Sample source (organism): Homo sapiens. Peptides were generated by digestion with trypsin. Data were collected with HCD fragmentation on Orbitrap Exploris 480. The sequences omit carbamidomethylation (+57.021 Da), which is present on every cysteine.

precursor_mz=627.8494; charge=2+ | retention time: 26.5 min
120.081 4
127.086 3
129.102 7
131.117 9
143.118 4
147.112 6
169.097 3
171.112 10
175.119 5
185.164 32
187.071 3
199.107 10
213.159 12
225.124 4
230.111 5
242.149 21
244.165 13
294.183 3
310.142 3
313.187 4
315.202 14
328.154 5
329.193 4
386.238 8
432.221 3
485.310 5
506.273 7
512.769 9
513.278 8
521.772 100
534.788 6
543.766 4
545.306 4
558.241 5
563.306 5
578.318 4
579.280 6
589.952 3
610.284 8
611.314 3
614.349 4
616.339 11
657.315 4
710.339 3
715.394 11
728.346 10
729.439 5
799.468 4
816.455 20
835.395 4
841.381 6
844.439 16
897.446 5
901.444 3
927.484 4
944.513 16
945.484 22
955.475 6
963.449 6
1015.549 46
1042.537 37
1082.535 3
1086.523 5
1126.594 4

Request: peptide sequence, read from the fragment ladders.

The 2+ precursor ion, m/z 627.8494, has neutral mass 1253.684 Da.

y series read C-terminus first; origin at water plus a proton (19.018):
y1 147.112: +128.094 = K
y3 315.202: +168.090 = a gap that may be A + P (this step gives no order)
y4 386.238: +71.036 = A
y5 485.310: +99.072 = V
y6 614.349: +129.039 = E
y7 715.394: +101.045 = T
y8 844.439: +129.045 = E
y9 945.484: +101.045 = T
y10 1042.537: +97.053 = P
MH+ minus the last y ion: 212.15 = a gap that may be L/I + V (this step gives no order)

Partial sequence: [212.15 Da]PTETEVA[168.090 Da]K.

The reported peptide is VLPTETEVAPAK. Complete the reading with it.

VL weighs 212.152, for the gap of 212.15.
PA weighs 168.090, for the gap of 168.090.
Calculated mass 1253.687 Da; observed 1253.684 Da.

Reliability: 98%
Peak labels:
129.102,y1-18
143.118,internal-VA-28
147.112,y1
169.097,internal-AP
171.112,internal-VA
185.164,a2
199.107,internal-PT
213.159,b2
315.202,y3
386.238,y4
485.310,y5
512.769,y10-18(2+)
521.772,y10(2+)
558.241,internal-PTETE
578.318,y11(2+)
614.349,y6
715.394,y7
844.439,y8
927.484,y9-18
945.484,y9
1042.537,y10